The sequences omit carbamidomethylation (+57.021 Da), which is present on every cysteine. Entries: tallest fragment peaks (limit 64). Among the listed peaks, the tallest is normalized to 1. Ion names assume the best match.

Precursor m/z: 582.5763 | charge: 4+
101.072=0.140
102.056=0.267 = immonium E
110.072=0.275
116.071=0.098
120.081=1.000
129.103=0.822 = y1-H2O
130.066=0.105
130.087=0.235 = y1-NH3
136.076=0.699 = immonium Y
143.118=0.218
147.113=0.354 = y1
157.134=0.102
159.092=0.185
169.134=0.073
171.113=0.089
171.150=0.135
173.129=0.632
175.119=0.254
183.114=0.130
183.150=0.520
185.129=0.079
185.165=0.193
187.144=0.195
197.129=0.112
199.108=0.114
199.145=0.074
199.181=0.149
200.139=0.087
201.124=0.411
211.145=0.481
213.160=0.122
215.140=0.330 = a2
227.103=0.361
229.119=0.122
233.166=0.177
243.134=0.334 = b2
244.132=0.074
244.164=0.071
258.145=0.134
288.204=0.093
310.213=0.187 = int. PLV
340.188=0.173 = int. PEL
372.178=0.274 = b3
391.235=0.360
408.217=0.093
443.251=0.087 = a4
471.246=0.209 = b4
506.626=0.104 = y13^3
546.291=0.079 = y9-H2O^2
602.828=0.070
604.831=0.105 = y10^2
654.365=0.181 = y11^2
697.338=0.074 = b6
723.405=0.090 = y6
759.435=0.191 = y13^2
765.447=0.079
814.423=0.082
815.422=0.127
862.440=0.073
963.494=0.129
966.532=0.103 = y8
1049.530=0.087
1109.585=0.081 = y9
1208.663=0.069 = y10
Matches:
- IEEVPELPLVVE[+14.0157]DKVEGYKK (confidence 80%)
- IEEVPELPLVVEDK[+14.0157]VEGYKK (confidence 5%)
- another sequence or form (confidence 15%)
Protein: Large ribosomal subunit protein uL4 (RPL4, P36578)

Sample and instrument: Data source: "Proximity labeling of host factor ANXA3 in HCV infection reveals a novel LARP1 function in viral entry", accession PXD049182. Experimental condition: organism: Homo sapiens; hepatitis C virus; strain: Huh7.5; material: cell lysate streptavidin pull-down; extract: biotinylated proteins, streptavidin enrichment, in-gel trypsin digest. Digestion enzyme: trypsin. Peptides were fragmented with HCD and the spectra were recorded on Q Exactive.